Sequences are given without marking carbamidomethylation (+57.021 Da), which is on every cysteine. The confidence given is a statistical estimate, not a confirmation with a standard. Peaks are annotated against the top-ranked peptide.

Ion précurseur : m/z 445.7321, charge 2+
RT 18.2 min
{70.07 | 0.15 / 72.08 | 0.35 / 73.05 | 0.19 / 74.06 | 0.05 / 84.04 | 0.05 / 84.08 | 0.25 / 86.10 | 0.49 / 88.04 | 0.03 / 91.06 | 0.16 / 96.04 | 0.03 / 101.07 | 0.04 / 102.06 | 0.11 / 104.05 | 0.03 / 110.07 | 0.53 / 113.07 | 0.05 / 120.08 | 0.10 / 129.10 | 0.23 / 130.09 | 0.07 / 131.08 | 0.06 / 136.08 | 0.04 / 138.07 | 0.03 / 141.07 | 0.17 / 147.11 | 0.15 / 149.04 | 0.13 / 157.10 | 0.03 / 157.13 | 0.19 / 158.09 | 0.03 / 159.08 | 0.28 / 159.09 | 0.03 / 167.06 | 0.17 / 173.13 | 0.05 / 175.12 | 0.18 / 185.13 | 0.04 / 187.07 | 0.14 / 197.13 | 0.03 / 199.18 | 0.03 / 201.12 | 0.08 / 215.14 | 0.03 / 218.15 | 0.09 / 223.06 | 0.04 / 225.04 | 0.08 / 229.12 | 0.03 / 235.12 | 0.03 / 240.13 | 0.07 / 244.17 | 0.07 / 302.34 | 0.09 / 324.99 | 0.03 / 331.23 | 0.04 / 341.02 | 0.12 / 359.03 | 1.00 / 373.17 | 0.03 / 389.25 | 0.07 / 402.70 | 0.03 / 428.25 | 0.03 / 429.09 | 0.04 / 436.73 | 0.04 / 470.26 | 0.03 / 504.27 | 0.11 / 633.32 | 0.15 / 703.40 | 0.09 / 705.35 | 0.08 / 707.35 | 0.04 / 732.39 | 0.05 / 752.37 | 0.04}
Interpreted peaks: 175.12 y_1, 389.25 y_3, 504.27 y_4, 633.32 y_5, 732.39 y_6, 159.08 b_2, 158.09 y_1-NH3, 141.07 b_2-H2O, 240.13 b_3-H2O, 131.08 a_2, 436.73 parent-H2O 2+, 72.08 Imm-V, 74.06 Imm-T, 84.04 Imm-E-H2O, 86.10 Imm-L/I, 88.04 Imm-D, 102.06 Imm-E
Best hit: GTVEDTLR
Conf.: very strong
PTMs: none; Molecular formula: C36H63N11O15; Precursor mass error: -1.0 ppm; Explained intensity: 31%; Bond coverage: 5 of 7; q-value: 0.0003; Precursor neutral mass: 889.450 Da; Order taken from the database: G1-T2, T6-L7

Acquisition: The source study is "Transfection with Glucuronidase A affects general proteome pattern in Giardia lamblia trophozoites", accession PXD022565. Sample species: Giardia duodenalis assemblage B. Sample details: strain: WBC6; material: trophozoites; genotype: wild type (untransfected); medium: modified TYI-S-33. Digested with trypsin. For these measurements the instrument was Q Exactive HF and fragmentation was done by HCD.